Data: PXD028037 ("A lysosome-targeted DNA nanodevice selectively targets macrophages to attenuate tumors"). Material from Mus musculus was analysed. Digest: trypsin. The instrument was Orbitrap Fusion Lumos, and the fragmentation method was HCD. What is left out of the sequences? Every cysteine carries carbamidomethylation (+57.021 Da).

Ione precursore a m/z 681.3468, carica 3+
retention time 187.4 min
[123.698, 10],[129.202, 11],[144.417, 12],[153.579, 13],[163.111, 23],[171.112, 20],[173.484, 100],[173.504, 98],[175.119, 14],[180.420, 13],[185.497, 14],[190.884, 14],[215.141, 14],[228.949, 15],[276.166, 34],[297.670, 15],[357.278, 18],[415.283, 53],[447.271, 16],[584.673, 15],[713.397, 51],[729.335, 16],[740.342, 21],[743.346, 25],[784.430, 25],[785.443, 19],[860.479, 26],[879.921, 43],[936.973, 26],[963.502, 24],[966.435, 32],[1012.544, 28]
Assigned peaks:
175.119: y1 +R
276.166: y2 +T
740.342: y6
966.435: y8 +PE
729.335: y12^2
879.921: y15^2 +TSL
171.112: b2 +AV
963.502: b9
Candidate: AVITSLLDQIPEMFADTR, carrying a sodium ion in place of a proton (+21.982 Da) at an undetermined site
Reliability: uncertain
Precursor neutral mass: 2041.019 Da